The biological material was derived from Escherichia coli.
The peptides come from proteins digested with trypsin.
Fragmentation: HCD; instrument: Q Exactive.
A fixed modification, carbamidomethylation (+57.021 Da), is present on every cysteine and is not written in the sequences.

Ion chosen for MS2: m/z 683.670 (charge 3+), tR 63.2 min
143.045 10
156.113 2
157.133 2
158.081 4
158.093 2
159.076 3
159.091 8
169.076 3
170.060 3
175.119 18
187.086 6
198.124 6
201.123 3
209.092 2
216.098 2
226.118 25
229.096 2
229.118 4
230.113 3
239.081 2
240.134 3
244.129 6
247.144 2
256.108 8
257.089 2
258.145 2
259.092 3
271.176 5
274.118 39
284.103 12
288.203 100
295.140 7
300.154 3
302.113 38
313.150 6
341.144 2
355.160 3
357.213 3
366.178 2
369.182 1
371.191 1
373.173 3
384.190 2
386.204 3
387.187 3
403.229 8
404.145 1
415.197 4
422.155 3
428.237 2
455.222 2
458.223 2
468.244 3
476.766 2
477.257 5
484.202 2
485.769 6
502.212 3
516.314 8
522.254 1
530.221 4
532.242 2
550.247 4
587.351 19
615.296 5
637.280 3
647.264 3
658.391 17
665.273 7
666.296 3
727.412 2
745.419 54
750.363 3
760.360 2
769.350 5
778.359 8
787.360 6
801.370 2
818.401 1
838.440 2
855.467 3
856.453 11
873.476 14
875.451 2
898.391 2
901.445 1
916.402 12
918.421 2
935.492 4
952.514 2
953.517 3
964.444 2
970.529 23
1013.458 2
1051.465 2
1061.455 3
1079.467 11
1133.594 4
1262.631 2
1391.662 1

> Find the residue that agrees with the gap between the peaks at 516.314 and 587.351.
Observed 71.037, residue mass 71.037, matched to alanine (A).

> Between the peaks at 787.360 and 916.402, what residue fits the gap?
The difference is 129.042, which corresponds to glutamate (E), residue mass 129.043.

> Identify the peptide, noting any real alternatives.
N[Deamidated]WIDKEEYPQSAAIDLR [99%]

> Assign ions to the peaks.
  158.093 y1-NH3
  159.076 internal-SA
  159.091 imm W
  175.119 y1
  198.124 internal-PQ-CO
  201.123 internal-ID-CO
  216.098 internal-QS
  226.118 internal-PQ
  229.118 internal-ID
  230.113 internal-SAA
  240.134 internal-KE-H2O
  244.129 internal-DK
  258.145 internal-KE
  259.092 internal-EE
  271.176 y2-NH3
  274.118 a2
  284.103 b2-H2O
  288.203 y2
  295.140 internal-PQS-H2O
  300.154 internal-AID
  302.113 b2
  313.150 internal-PQS
  355.160 internal-DKE-H2O
  357.213 internal-IDK
  371.191 internal-AAID
  373.173 internal-DKE
  384.190 internal-PQSA
  386.204 y3-NH3
  387.187 internal-KEE
  403.229 y3
  404.145 internal-EEY-H2O
  415.197 b3
  422.155 internal-EEY
  428.237 y8-H2O²⁺
  455.222 internal-PQSAA
  476.766 y9-H2O²⁺
  477.257 y9-NH3²⁺
  485.769 y9²⁺
  502.212 internal-DKEE
  516.314 y4
  530.221 b4
  550.247 internal-KEEY
  587.351 y5
  658.391 y6
  727.412 y7-H2O
  745.419 y7
  769.350 b6-H2O
  787.360 b6
  855.467 y8-H2O
  856.453 y8-NH3
  873.476 y8
  898.391 b7-H2O
  916.402 b7
  952.514 y9-H2O
  970.529 y9
  1051.465 a8
  1061.455 b8-H2O
  1079.467 b8
  1133.594 y10
  1262.631 y11

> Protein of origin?
Glutamate decarboxylase alpha (gadA, P58228), residues 83 to 99 (not unique: other genes encoding it, 1).

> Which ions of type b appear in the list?
b2, b3, b4, b6, b7 and b8.

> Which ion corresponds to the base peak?
m/z 288.203 is assigned as y2, that is, the last 2 residues (LR), charge 1+.